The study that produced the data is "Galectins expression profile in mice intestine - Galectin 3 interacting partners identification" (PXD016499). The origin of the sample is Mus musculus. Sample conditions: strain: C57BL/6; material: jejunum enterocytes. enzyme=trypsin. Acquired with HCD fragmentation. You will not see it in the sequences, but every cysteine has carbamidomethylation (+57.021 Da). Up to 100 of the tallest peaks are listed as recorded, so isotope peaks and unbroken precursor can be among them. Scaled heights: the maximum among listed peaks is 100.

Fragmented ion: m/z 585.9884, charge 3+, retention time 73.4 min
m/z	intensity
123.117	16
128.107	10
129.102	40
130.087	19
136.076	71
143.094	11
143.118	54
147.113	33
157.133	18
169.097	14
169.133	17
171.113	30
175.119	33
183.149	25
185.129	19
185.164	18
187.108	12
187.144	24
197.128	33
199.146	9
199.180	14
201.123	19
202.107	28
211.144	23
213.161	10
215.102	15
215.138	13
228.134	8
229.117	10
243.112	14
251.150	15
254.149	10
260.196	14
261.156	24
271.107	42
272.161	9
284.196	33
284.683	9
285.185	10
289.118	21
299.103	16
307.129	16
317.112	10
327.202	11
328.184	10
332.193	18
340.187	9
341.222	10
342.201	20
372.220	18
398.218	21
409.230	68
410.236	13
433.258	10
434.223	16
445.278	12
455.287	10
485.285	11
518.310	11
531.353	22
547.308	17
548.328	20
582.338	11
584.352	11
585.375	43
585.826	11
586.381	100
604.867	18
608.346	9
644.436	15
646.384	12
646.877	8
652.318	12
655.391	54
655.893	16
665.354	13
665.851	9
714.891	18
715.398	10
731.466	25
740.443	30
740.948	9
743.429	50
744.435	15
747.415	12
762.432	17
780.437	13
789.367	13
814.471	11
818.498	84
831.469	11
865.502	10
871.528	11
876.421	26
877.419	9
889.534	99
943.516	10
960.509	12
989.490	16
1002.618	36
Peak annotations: y1 (175.12), a2 (187.11), b2 (215.10), b3 (328.18), y3 (409.23), y3 M+1 (410.24), b12-17^2 (608.35), y6 (652.32), y12^2 (665.35), y12^2 M+1 (665.85), y13^2 (714.89), y13^2 M+1 (715.40), y14-18^2 (762.43), y7 (789.37), y8 (876.42), y8 M+1 (877.42), y9 (989.49)
Candidate: VDIVNLLLSHGADPHR (confidence 0.90)
Modifications: none
Error: +0.3 ppm
Intensity explained: 14%
Backbone bonds with an ion: 9 of 15
Source protein: 2-5A-dependent ribonuclease (Rnasel, Q05921)
Protein positions: 72-87
Observed mass: 1754.943 Da
Probably co-isolated: GIIASSIGTILK/2 at m/z 586.87, with y1 (147.11), b2 (171.11), y2 (260.20), b3 (284.20), y5 (531.35), y6 (644.44), y7 (731.47), y8 (818.50), y9 (889.53), y10 (1002.62)